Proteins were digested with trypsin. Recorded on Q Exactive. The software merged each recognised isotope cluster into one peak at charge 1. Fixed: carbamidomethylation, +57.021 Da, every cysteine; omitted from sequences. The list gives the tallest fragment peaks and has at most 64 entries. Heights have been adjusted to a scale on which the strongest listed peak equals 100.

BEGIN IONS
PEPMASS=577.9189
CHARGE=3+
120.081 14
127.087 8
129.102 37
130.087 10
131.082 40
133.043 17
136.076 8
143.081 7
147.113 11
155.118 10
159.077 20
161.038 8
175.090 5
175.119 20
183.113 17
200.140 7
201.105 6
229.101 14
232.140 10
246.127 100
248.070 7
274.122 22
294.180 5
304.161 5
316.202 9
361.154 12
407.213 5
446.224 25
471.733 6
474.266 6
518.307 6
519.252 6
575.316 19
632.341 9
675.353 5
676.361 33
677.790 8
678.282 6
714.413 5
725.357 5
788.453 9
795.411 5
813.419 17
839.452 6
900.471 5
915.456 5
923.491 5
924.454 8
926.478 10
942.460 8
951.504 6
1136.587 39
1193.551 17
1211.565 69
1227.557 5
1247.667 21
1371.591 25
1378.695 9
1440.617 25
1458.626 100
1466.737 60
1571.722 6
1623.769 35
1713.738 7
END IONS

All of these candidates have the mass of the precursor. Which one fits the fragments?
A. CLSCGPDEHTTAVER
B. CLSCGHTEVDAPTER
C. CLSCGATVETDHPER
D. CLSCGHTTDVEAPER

Answer: A (CLSCGPDEHTTAVER). Matching b and y ions: 15 for A, 8 for B, 8 for C and 8 for D.

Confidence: 99%
Peaks accounted for: 175.119: y1 | 304.161: y2 | 474.266: y4 | 575.316: y5 | 676.361: y6 | 813.419: y7 | 407.213: y7^2+ | 942.460: y8 | 471.733: y8^2+ | 1211.565: y11 | 1371.591: y12 | 1458.626: y13 | 1571.722: y14 | 274.122: b2 | 361.154: b3 | 795.411: y7-H2O | 924.454: y8-H2O | 1193.551: y11-H2O | 677.790: y12-NH3^2+ | 1440.617: y13-H2O | 133.043: a1 | 246.127: a2 | 248.070: int SC